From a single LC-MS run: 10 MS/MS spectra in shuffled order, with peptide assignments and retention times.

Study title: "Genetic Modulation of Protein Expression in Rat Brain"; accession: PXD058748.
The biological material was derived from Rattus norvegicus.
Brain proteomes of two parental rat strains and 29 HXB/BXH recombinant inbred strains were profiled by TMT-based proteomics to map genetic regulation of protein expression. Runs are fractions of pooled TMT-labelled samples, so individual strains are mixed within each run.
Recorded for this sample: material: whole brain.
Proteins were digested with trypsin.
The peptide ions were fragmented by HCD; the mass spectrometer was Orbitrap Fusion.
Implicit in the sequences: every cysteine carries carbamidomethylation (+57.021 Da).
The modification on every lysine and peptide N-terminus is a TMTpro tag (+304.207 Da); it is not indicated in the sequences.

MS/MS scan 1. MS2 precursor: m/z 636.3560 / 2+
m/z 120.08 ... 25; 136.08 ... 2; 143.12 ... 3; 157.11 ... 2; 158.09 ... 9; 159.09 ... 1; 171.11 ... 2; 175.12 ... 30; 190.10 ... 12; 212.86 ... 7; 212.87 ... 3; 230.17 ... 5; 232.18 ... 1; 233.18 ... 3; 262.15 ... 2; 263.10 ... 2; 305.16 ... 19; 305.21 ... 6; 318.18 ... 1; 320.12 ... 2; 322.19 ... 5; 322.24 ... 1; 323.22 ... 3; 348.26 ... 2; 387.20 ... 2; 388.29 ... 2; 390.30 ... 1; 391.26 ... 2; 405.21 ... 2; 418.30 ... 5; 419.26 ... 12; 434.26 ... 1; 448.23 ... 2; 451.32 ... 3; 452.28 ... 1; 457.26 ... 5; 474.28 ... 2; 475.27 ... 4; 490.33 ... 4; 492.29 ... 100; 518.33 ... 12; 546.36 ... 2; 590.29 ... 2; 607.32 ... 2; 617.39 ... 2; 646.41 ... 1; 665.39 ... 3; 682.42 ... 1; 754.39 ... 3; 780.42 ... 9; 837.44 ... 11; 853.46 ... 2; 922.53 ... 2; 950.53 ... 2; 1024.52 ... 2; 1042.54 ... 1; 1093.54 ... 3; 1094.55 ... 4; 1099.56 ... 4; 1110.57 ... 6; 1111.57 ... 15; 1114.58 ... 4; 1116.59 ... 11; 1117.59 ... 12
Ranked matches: {"NVFDGIFR": "99%"}
Labelled peaks:
- 120.08: immonium F
- 143.12: int(GI-CO)
- 157.11: y1-H2O
- 158.09: y1-NH3
- 171.11: int(GI)
- 175.12: y1
- 263.10: int(FD)
- 305.16: y2-NH3
- 305.21: cleaved tag
- 318.18: int(GIF)
- 320.12: int(FDG)
- 322.19: y2
- 391.26: a1
- 419.26: b1
- 474.28: y4-H2O
- 475.27: y4-NH3
- 490.33: a2
- 492.29: y4
- 518.33: b2
- 590.29: y5-NH3
- 607.32: y5
- 665.39: b3
- 754.39: y6
- 780.42: b4
- 837.44: b5
- 853.46: y7
- 922.53: a6
- 950.53: b6
RT: 68.1 min

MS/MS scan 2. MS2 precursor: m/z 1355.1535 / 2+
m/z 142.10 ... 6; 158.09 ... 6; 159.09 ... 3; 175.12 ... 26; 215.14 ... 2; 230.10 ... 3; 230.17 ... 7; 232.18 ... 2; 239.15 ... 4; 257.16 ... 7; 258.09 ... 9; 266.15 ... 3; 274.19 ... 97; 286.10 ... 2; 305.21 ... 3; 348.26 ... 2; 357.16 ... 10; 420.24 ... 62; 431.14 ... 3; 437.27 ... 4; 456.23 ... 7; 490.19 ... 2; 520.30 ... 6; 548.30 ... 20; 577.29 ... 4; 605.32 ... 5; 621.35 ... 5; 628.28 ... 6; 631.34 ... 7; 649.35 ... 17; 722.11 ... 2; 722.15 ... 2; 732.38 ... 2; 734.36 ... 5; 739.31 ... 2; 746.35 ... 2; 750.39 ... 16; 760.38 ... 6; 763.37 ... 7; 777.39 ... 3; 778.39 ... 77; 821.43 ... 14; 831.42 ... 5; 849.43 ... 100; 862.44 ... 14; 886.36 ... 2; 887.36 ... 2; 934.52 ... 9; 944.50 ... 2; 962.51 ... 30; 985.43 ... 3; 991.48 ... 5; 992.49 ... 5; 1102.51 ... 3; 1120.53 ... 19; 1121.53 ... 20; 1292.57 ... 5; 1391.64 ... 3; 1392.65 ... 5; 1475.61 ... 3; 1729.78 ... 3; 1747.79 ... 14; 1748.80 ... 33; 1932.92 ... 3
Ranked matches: {"DQTEAIPCVVGDEEVWTSDVR": "99%"}
Labelled peaks:
- 158.09: y1-NH3
- 159.09: immonium W
- 175.12: y1
- 230.10: int(PC-CO)
- 257.16: y2-NH3
- 258.09: int(PC)
- 274.19: y2
- 305.21: cleaved tag
- 357.16: int(PCV)
- 420.24: b1
- 431.14: int(GDEE)
- 456.23: int(PCVV)
- 490.19: int(WTSD)
- 520.30: a2
- 548.30: b2
- 577.29: y5
- 621.35: a3
- 628.28: int(PCVVGD)
- 631.34: b3-H2O
- 649.35: b3
- 746.35: y6-NH3
- 750.39: a4
- 760.38: b4-H2O
- 763.37: y6
- 778.39: b4
- 821.43: a5
- 831.42: b5-H2O
- 849.43: b5
- 862.44: y7
- 934.52: a6
- 944.50: b6-H2O
- 962.51: b6
- 991.48: y8
- 992.49: y8+i
- 1102.51: y9-H2O
- 1120.53: y9
- 1121.53: y9+i
- 1292.57: y11
- 1391.64: y12
- 1392.65: y12+i
- 1729.78: y15-H2O
- 1747.79: y15
RT: 71.6 min

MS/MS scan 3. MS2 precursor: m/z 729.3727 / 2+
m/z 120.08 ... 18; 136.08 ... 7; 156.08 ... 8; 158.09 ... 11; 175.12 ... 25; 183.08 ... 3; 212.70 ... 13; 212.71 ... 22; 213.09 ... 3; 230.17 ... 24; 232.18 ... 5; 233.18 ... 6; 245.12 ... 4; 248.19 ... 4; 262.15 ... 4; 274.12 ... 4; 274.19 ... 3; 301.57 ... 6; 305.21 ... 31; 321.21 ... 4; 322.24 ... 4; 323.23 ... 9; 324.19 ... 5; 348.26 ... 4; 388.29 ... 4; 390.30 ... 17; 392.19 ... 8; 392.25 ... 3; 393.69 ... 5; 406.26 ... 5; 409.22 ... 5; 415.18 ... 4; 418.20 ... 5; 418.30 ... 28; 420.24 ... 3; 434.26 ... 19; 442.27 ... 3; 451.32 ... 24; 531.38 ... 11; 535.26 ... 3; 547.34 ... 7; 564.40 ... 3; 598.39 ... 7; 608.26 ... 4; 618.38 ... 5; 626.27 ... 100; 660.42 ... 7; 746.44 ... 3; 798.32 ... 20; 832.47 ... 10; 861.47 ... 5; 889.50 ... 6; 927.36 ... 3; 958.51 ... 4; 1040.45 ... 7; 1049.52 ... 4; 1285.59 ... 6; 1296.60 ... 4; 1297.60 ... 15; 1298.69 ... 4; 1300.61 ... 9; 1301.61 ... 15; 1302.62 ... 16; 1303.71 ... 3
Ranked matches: {"LLEGDGCFSR": "99%"}
Labelled peaks:
- 120.08: immonium F
- 158.09: y1-NH3
- 175.12: y1
- 245.12: y2-NH3
- 262.15: y2
- 305.21: cleaved tag
- 390.30: a1
- 392.19: y3-NH3
- 409.22: y3
- 415.18: int(LEGD)
- 418.30: b1
- 531.38: b2
- 608.26: y5-H2O
- 626.27: y5
- 660.42: b3
- 798.32: y7
- 832.47: b5
- 889.50: b6
- 927.36: y8
- 1040.45: y9
- 1049.52: b7
RT: 44.6 min

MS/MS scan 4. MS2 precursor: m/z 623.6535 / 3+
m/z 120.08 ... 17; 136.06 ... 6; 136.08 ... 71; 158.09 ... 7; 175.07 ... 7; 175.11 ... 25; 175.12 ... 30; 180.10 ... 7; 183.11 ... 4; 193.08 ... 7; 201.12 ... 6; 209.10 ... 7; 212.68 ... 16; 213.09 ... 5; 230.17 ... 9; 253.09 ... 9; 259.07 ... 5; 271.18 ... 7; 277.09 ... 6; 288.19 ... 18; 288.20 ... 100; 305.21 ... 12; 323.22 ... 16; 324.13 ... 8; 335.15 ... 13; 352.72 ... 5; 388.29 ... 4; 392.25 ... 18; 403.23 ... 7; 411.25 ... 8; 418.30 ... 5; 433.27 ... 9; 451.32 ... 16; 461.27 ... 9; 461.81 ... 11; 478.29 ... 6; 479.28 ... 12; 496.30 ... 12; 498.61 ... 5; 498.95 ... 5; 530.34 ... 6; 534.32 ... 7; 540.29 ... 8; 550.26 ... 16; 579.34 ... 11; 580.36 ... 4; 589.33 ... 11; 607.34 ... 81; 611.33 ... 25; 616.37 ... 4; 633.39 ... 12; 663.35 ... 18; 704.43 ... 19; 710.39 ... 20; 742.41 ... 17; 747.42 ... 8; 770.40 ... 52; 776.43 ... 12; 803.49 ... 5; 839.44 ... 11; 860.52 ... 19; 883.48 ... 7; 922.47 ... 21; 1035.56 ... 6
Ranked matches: {"SSQYLM(+15.99)EVAHDLR": "99%"}
Labelled peaks:
- 136.08: immonium Y
- 158.09: y1-NH3
- 175.12: y1
- 209.10: int(AH)
- 253.09: int(HD)
- 259.07: int(M(+15.99)E-H2O)
- 271.18: y2-NH3
- 277.09: int(M(+15.99)E)
- 288.20: y2
- 305.21: cleaved tag
- 324.13: int(AHD)
- 392.25: b1
- 403.23: y3
- 461.27: b2-H2O
- 479.28: b2
- 540.29: y4
- 579.34: a3
- 589.33: b3-H2O
- 607.34: b3
- 611.33: y5
- 710.39: y6
- 742.41: a4
- 770.40: b4
- 839.44: y7
- 883.48: b5
- 922.47: y8-CH4SO
- 1035.56: y9-CH4SO
RT: 53.6 min

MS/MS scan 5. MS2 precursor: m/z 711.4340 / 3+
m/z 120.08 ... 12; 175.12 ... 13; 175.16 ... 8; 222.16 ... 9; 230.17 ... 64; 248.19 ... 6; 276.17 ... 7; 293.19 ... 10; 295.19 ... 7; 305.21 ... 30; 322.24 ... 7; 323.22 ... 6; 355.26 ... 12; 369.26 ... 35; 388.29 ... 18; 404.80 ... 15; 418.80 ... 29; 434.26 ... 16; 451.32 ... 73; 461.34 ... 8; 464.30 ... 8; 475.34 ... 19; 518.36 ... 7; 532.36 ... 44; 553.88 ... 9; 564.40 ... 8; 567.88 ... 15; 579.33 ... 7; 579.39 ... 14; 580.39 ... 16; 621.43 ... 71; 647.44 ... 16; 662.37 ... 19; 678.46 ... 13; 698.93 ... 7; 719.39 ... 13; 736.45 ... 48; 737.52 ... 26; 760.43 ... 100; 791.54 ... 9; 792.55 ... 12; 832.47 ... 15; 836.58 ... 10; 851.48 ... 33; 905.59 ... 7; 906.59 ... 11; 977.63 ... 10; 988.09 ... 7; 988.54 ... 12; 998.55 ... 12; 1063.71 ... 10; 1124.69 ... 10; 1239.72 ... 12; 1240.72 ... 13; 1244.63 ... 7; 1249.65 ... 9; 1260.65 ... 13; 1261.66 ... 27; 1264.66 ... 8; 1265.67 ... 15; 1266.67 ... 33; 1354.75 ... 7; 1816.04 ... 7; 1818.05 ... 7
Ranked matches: {"KVINAFDDGLK": "99%"}
Labelled peaks:
- 120.08: immonium F
- 305.21: cleaved tag
- 369.26: b1^2
- 418.80: b2^2
- 451.32: y1
- 475.34: b3^2
- 532.36: b4^2
- 564.40: y2
- 567.88: b5^2
- 621.43: y3
- 698.93: b7^2
- 736.45: y4
- 737.52: b1
- 836.58: b2
- 851.48: y5
- 998.55: y6
- 1063.71: b4
Likely co-fragmented peptide: ELDGLLSNTR, charge 2, m/z 711.40; its peaks: y1 175.12, y2 276.17, b3 662.37, b4 719.39, y7 760.43, b5 832.47, y9 988.54
RT: 53.6 min

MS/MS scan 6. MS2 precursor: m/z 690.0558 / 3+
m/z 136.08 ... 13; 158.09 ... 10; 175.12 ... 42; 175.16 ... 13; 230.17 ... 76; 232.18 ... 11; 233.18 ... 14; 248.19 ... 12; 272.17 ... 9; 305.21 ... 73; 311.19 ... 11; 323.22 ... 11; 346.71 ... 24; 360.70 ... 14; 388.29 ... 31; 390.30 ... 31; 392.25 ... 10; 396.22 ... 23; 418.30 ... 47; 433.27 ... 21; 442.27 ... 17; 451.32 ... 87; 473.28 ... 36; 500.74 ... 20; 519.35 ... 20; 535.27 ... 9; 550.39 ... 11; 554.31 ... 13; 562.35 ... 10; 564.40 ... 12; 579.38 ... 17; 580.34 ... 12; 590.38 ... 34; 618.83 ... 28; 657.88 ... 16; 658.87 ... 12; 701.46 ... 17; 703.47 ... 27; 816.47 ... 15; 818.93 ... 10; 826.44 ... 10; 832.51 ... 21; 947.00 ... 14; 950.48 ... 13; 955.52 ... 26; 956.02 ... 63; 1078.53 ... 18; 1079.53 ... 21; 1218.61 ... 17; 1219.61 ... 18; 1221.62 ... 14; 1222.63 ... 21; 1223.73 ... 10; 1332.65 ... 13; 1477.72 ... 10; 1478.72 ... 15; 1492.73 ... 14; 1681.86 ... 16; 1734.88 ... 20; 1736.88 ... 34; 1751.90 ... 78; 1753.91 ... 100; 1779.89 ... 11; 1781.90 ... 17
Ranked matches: {"LTALEERENEQK": "99%"}
Labelled peaks:
- 305.21: cleaved tag
- 390.30: a1
- 418.30: b1
- 451.32: y1
- 519.35: b2
- 554.31: y6^2
- 562.35: y2-NH3
- 579.38: y2
- 590.38: b3
- 618.83: y7^2
- 703.47: b4
- 832.51: b5
RT: 35.6 min

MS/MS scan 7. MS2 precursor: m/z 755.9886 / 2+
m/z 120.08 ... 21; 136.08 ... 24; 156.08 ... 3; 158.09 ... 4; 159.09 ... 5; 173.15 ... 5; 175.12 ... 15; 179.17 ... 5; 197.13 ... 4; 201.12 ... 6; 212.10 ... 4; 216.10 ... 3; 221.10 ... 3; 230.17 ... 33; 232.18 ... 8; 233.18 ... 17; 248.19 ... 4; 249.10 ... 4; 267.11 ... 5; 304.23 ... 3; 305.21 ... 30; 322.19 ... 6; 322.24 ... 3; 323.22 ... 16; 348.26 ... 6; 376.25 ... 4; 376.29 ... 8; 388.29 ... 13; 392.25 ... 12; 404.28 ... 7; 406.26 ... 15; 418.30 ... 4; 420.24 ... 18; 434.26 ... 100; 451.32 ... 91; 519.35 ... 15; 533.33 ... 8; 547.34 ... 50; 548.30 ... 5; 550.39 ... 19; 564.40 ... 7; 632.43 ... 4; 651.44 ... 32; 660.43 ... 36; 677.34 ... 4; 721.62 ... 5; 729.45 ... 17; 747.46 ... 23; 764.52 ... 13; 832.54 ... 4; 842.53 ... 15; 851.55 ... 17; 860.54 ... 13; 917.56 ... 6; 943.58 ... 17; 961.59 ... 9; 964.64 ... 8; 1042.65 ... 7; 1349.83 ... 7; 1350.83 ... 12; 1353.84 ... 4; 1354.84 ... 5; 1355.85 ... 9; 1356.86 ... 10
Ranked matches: {"EILSLTVK": "99%"}
Labelled peaks:
- 201.12: int(LS)
- 305.21: cleaved tag
- 406.26: a1
- 434.26: b1
- 451.32: y1
- 519.35: a2
- 547.34: b2
- 550.39: y2
- 632.43: a3
- 651.44: y3
- 660.43: b3
- 729.45: b4-H2O
- 747.46: b4
- 764.52: y4
- 832.54: a5
- 842.53: b5-H2O
- 851.55: y5
- 860.54: b5
- 943.58: b6-H2O
- 961.59: b6
- 964.64: y6
- 1042.65: b7-H2O
RT: 67.5 min

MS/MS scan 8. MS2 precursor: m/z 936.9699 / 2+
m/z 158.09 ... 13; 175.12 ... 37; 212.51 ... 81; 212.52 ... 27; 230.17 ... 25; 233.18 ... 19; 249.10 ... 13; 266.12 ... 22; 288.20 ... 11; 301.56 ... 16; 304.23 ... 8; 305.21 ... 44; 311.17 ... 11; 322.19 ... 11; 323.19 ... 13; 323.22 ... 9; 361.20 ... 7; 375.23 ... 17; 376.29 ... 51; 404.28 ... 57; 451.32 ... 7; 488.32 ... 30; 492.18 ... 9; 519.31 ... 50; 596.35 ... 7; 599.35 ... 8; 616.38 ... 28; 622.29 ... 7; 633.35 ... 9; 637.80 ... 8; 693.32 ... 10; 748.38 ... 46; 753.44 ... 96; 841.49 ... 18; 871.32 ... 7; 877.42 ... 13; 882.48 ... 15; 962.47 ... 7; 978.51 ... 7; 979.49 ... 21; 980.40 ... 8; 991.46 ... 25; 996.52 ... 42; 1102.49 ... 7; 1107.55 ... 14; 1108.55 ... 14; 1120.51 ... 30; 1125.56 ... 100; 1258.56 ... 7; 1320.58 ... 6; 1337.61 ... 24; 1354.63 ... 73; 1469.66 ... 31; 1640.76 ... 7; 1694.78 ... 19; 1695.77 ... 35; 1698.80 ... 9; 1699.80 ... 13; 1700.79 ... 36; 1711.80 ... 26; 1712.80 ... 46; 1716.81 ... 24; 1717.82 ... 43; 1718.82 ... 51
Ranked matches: {"VDNDENEHQLSLR": "99%"}
Labelled peaks:
- 158.09: y1-NH3
- 175.12: y1
- 266.12: int(HQ)
- 288.20: y2
- 305.21: cleaved tag
- 375.23: y3
- 376.29: a1
- 404.28: b1
- 488.32: y4
- 519.31: b2
- 599.35: y5-NH3
- 616.38: y5
- 633.35: b3
- 693.32: b9^2
- 748.38: b4
- 753.44: y6
- 877.42: b5
- 882.48: y7
- 978.51: y8-H2O
- 979.49: y8-NH3
- 991.46: b6
- 996.52: y8
- 1102.49: b7-H2O
- 1107.55: y9-H2O
- 1108.55: y9-H2O+i
- 1120.51: b7
- 1125.56: y9
- 1337.61: y11-NH3
- 1354.63: y11
- 1469.66: y12
RT: 21.2 min

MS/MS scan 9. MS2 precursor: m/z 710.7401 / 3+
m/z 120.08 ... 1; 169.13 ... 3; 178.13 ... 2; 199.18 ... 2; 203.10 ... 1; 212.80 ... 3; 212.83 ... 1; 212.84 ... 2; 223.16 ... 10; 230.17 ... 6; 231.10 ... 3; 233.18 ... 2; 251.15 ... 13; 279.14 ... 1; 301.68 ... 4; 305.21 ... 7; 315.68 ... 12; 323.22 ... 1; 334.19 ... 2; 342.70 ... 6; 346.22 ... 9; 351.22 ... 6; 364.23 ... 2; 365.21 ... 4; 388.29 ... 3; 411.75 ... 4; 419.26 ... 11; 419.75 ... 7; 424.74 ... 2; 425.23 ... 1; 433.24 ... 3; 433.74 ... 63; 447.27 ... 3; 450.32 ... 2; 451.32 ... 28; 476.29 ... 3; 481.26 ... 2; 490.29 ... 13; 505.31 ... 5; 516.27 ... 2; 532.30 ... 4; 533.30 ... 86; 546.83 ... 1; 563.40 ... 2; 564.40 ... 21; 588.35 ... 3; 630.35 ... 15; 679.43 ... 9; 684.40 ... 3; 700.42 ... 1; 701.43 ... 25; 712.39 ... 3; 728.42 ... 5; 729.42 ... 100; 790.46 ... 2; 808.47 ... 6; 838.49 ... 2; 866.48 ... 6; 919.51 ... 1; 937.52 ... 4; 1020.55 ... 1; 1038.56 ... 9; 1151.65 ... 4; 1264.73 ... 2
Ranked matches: {"NNPVHLITEEDLK": "99%"}
Labelled peaks:
- 203.10: int(TE-CO)
- 223.16: int(HL-CO)
- 231.10: int(TE)
- 251.15: int(HL)
- 305.21: cleaved tag
- 334.19: int(PVH)
- 364.23: int(HLI)
- 419.26: b1
- 424.74: b5-H2O^2
- 425.23: b5-NH3^2
- 433.74: b5^2
- 447.27: int(PVHL)
- 451.32: y1
- 490.29: b6^2
- 505.31: a2
- 516.27: b2-NH3
- 533.30: b2
- 546.83: b7^2
- 564.40: y2
- 588.35: b8-H2O^2
- 630.35: b3
- 679.43: y3
- 701.43: a4
- 712.39: b4-NH3
- 729.42: b4
- 790.46: y4-H2O
- 808.47: y4
- 838.49: a5
- 866.48: b5
- 919.51: y5-H2O
- 937.52: y5
- 1020.55: y6-H2O
- 1038.56: y6
- 1151.65: y7
- 1264.73: y8
RT: 55.5 min

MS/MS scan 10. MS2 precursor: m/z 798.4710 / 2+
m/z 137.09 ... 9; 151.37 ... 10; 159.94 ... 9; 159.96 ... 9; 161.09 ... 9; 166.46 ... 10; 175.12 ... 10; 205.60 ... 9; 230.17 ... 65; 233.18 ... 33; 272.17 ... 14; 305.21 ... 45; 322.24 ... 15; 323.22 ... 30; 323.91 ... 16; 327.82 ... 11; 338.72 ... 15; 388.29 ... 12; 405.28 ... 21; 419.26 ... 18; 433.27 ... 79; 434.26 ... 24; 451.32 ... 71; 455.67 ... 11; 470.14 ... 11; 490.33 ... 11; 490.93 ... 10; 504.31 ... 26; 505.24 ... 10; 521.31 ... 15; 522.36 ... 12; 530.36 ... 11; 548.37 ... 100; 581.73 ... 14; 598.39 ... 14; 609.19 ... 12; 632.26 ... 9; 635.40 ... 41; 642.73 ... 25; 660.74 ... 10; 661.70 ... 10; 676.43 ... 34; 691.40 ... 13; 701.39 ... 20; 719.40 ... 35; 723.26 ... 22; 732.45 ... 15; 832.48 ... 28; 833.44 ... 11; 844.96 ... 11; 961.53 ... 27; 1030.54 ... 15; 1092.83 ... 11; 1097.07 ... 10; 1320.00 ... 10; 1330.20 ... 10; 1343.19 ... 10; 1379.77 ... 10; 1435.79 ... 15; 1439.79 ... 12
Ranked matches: {"QAGGTIESPK": "90%"}
Labelled peaks:
- 305.21: cleaved tag
- 405.28: a1
- 433.27: b1
- 451.32: y1
- 504.31: b2
- 530.36: y2-H2O
- 548.37: y2
- 635.40: y3
- 691.40: a5
- 701.39: b5-H2O
- 719.40: b5
- 832.48: b6
- 961.53: b7
- 1030.54: b8-H2O
RT: 22.0 min